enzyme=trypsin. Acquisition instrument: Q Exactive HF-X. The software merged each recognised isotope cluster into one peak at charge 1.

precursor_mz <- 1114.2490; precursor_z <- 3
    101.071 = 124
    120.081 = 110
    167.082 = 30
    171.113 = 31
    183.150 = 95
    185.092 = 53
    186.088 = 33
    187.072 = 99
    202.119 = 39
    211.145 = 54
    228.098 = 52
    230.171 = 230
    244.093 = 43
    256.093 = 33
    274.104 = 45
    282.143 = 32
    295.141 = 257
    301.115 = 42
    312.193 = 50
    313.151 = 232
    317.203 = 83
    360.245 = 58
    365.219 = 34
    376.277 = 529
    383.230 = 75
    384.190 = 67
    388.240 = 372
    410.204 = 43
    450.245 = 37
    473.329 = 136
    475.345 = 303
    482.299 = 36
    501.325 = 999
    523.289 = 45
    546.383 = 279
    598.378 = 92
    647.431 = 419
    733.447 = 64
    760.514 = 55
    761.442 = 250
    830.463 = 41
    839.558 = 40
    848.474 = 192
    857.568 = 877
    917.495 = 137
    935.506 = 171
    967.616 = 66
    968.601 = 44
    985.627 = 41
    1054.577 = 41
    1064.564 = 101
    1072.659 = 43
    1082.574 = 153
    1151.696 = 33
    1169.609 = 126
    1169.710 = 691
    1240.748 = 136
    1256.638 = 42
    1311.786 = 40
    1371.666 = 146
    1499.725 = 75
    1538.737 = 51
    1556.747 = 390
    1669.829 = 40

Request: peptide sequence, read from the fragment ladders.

The precursor appears at m/z 1114.2490 with charge 3+; its neutral mass is 3339.725 Da.

y ladder (C-terminus first), start = water + proton (19.018):
y1 376.277: +357.259 = K(+229.16)
y2 475.345: +99.068 = V
y3 546.383: +71.038 = A
y4 647.431: +101.048 = T
y5 760.514: +113.083 = L/I
y6 857.568: +97.054 = P
y7 985.627: +128.059 = Q
y8 1072.659: +87.032 = S
y9 1169.710: +97.051 = P
y10 1240.748: +71.038 = A
y11 1311.786: +71.038 = A
What is left from the last y ion to MH+: 2028.95 = a stretch of undetermined residues

b series | from N-terminus | start H+ (1.007):
b1 317.203: +316.196 = S with the terminal +229.16
b2 388.240: +71.037 = A
b3 501.325: +113.085 = L/I
b4 598.378: +97.053 = P
b5 761.442: +163.064 = Y
b6 848.474: +87.032 = S
b7 935.506: +87.032 = S
b8 1082.574: +147.068 = F
b9 1169.609: +87.035 = S
b10 1256.638: +87.029 = S
b11 1371.666: +115.028 = D
b12 1499.725: +128.059 = Q
b13 1556.747: +57.022 = G
b14 1669.829: +113.082 = L/I

Joining the ladders at b 1669.829 and y 1311.786: 360.12 = a stretch of undetermined residues

Combined: [+229.1629]-SALPYSSFSSDQGL[360.12]AAPSQPLTAVK[+229.1629]. These steps give only the mass of each gap. Each L may be isoleucine.

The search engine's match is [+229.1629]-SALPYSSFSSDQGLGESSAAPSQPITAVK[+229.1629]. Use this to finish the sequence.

GESS weighs 360.128, for the gap of 360.12.
Whole peptide: calculated 3339.724 Da, measured 3339.725.

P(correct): 0.99
Ions assigned: 376.28 -> y1 +K[+229.1629], 475.35 -> y2 +V, 546.38 -> y3 +A, 647.43 -> y4 +T, 760.51 -> y5 +I, 857.57 -> y6 +P, 985.63 -> y7 +Q, 1072.66 -> y8 +S, 1169.71 -> y9 +P, 1240.75 -> y10 +A, 1311.79 -> y11 +A, 317.20 -> b1 +[+229.1629]-S, 388.24 -> b2 +A, 501.33 -> b3 +L, 598.38 -> b4 +P, 761.44 -> b5 +Y, 848.47 -> b6 +S, 935.51 -> b7 +S, 1082.57 -> b8 +F, 1169.61 -> b9 +S, 1256.64 -> b10 +S, 1371.67 -> b11 +D, 1499.73 -> b12 +Q, 1556.75 -> b13 +G, 1669.83 -> b14 +L, 839.56 -> y6-H2O, 967.62 -> y7-H2O, 968.60 -> y7-NH3, 1151.70 -> y9-H2O, 830.46 -> b6-H2O, 917.50 -> b7-H2O, 1064.56 -> b8-H2O, 1538.74 -> b13-H2O, 360.25 -> a2, 473.33 -> a3, 733.45 -> a5, 1054.58 -> a8, 167.08 -> internal-PS-H2O, 171.11 -> internal-GL, 183.15 -> internal-LP-CO, 185.09 -> internal-PS, 186.09 -> internal-QG, 187.07 -> internal-GE, 211.15 -> internal-LP, 244.09 -> internal-DQ, 256.09 -> internal-GES-H2O, 274.10 -> internal-GES, 295.14 -> internal-PSQ-H2O, 301.12 -> internal-DQG, 312.19 -> internal-PIT, 313.15 -> internal-PSQ, 383.23 -> internal-PITA, 384.19 -> internal-APSQ, 410.20 -> internal-PSQP, 482.30 -> internal-PITAV, 523.29 -> internal-PSQPI, 101.07 -> Q immonium, 120.08 -> F immonium, 230.17 -> intact tag